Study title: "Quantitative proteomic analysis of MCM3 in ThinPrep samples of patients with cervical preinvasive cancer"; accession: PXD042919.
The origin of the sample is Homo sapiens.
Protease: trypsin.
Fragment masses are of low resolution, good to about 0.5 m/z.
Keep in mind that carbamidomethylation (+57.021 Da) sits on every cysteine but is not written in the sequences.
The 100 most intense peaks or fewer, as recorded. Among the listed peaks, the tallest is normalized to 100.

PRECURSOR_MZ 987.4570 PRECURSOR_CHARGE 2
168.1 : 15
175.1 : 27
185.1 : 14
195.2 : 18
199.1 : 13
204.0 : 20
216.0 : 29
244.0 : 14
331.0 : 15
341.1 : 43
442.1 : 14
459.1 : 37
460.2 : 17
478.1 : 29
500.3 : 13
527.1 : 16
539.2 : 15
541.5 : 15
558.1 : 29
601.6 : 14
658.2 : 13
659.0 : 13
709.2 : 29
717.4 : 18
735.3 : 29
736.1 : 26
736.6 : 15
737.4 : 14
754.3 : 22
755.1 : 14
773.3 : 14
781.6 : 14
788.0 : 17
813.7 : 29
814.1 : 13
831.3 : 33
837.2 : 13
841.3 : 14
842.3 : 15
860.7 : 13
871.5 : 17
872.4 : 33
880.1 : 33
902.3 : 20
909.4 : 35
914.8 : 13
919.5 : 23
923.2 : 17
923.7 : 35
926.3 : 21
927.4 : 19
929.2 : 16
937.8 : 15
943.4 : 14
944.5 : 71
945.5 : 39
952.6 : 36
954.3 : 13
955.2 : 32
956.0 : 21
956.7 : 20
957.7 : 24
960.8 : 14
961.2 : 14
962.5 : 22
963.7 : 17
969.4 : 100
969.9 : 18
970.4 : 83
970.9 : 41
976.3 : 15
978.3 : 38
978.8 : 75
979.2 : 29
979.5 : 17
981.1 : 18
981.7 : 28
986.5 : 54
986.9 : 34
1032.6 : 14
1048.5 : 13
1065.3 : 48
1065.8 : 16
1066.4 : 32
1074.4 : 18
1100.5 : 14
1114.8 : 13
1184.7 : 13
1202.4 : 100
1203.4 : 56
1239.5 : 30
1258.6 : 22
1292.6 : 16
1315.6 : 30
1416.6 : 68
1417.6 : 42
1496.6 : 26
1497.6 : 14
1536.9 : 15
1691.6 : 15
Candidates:
- SQN(+0.98)QVTIHSQDQEHGHK (confidence 90%)
- SQNQ(+0.98)VTIHSQDQEHGHK (confidence 5%)
Elemental formula: C80H124N28O31
Calculated monoisotopic mass: 1972.8987 Da
Mass error: +0.4 ppm
Matched intensity: 31%
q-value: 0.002
Source protein: Semenogelin-2 (SEMG2, Q02383)
Residues: 326-342
Protein's organism: Homo sapiens
Peak labels, taking the likeliest candidate:
216.0	b2
331.0	b3
341.1	y3
442.1	b4-NH3
459.1	b4
478.1	y4
558.1	b5
735.3	y6
754.3	b7-H2O
880.1	y15(2+)
909.4	b8
978.8	p-H2O(2+)
1065.3	y9
1202.4	y10
1203.4	y10 isotope
1239.5	b11
1315.6	y11
1416.6	y12
1417.6	y12 isotope
1496.6	b13